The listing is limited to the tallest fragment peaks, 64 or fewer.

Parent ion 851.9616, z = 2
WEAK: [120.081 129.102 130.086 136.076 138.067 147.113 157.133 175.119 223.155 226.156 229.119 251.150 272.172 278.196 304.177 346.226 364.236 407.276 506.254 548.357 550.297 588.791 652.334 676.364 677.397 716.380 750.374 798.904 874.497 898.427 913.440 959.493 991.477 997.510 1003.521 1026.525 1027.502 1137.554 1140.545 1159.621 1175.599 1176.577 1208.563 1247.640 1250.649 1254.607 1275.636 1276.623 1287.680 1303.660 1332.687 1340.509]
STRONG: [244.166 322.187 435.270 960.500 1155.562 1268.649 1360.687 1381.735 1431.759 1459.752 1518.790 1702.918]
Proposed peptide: ALHIIELYAEQGVPK with a sodium ion in place of a proton (+21.982 Da) (unlocalised) [good]
Protein match: Transaldolase (BJF96_g5255, A0A444RSW9); Protein positions: 113-127; Neutral mass: 1701.909 Da
Annotated peaks:
- y1, 147.113
- y2, 244.166
- y7, 750.374
- y8, 913.440
- y9, 1026.525
- y10, 1155.562
- y11, 1268.649
- y12, 1381.735
- y13, 1518.790
- b3, 322.187
- b4, 435.270
- b5, 548.357
- b6, 677.397
- b10, 1175.599
- b11, 1303.660
- b11^2, 652.334
- b12, 1360.687
- b13, 1459.752
- y1-18, 129.102
- y1-17, 130.086
- y2-18, 226.156
- y10-18, 1137.554
- y11-18, 1250.649
- b3-18, 304.177
- a2, 157.133
- a4, 407.276
- a12, 1332.687
- a13, 1431.759
- p, 1702.918
- internal LH-28, 223.155
- internal LH, 251.150
- internal LHI, 364.236
- Y immonium, 136.076

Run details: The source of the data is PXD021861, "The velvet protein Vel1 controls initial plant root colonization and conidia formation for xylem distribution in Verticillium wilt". Sample source (organism): Verticillium dahliae JR2. The study characterises the four velvet proteins of the plant-pathogenic fungus Verticillium dahliae (Vel1, Vel2, Vel3, Vos1) in development, secondary metabolism and tomato infection. For the proteomics part, GFP-tagged velvet proteins were affinity-purified from vegetative mycelium with GFP-Trap beads and compared with free GFP and wild-type controls to find interaction partners. Experimental condition: strain: JR2; material: mycelium; medium: potato dextrose medium; time: 72 h growth; extract: GFP-Trap affinity pull-down. Peptides were generated by digestion with trypsin. MS/MS acquired on Q Exactive HF. Fragment m/z values are singly charged equivalents where a charge could be assigned, and as recorded otherwise.